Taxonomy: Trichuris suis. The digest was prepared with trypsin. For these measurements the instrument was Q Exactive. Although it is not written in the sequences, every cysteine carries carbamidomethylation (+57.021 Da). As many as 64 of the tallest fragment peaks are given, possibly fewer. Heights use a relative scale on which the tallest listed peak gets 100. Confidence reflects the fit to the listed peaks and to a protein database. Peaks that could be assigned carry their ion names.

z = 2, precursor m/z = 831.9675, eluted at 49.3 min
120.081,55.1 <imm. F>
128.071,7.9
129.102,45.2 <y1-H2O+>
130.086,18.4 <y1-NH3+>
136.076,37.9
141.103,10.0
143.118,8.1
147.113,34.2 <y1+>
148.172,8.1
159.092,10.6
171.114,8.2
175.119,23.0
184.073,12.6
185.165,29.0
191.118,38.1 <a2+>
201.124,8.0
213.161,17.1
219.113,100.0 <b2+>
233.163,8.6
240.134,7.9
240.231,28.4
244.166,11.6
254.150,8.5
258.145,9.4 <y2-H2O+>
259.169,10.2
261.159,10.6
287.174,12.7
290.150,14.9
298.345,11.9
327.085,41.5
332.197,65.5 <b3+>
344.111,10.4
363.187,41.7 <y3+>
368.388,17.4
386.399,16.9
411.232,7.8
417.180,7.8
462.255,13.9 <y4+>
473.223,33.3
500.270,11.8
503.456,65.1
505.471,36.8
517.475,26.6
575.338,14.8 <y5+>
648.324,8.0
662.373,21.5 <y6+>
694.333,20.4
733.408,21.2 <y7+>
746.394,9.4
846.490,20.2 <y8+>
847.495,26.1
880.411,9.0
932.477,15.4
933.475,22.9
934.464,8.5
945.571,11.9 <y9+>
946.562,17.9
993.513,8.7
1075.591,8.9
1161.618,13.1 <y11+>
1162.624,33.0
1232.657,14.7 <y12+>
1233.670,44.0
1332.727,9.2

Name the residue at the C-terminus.
K, that is, lysine.

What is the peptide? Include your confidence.
AFLVASEVLASLVSEK (confidence 0.99)